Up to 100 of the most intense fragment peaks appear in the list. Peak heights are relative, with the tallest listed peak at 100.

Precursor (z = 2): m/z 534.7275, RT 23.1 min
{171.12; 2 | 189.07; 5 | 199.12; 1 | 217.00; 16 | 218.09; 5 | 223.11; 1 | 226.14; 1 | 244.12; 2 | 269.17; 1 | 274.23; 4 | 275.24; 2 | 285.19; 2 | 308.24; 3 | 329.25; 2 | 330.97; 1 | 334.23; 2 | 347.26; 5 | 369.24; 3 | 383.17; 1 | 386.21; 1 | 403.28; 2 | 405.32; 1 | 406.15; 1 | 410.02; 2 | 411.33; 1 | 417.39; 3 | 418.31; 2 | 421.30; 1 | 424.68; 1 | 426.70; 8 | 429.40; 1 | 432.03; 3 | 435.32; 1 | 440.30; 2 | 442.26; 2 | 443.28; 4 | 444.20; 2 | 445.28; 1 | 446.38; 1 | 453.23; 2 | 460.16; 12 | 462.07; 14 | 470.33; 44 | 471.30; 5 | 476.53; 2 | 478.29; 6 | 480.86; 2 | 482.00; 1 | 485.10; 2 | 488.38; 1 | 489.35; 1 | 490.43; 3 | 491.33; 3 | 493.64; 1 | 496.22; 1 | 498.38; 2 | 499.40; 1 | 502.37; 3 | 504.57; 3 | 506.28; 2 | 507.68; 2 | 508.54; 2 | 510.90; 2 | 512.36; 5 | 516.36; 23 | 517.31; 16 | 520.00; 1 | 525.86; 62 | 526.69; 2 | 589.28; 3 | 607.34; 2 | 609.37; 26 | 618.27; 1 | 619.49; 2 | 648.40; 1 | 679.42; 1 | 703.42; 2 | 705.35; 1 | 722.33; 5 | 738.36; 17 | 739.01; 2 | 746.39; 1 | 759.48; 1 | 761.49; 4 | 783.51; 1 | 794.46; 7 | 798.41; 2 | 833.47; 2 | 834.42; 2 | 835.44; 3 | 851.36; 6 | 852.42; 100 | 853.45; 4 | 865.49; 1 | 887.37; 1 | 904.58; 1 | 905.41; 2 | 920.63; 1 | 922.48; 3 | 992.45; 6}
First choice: SENEFDEAK
Probability: 99%
Intensity explained: 56%; Bonds covered: 8 of 8; Protein match: C4-dicarboxylate transport protein (dctA, P96603); Residues: 398-406; Organism: Bacillus subtilis; Neutral mass: 1067.440 Da
Ions assigned: 189.07 is a2+ | 217.00 is b2+ | 329.25 is y3-H2O+ | 347.26 is y3+ | 426.70 is y7++ | 460.16 is b4+ | 462.07 is y4+ | 491.33 is y8++ | 525.86 is prec-H2O++ | 589.28 is b5-H2O+ | 607.34 is b5+ | 609.37 is y5+ | 722.33 is b6+ | 738.36 is y6+ | 833.47 is b7-H2O+ | 835.44 is y7-NH3+ | 851.36 is b7+ | 852.42 is y7+ | 853.45 is y7+ isotope | 905.41 is b8-NH3+ | 922.48 is b8+

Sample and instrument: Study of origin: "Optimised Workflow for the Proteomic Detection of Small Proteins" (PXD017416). The origin of the sample is Bacillus subtilis subsp. subtilis str. 168. The sample was digested using trypsin. How were the ions fragmented? By CID. The fragment scans are low resolution (about ±0.5 m/z).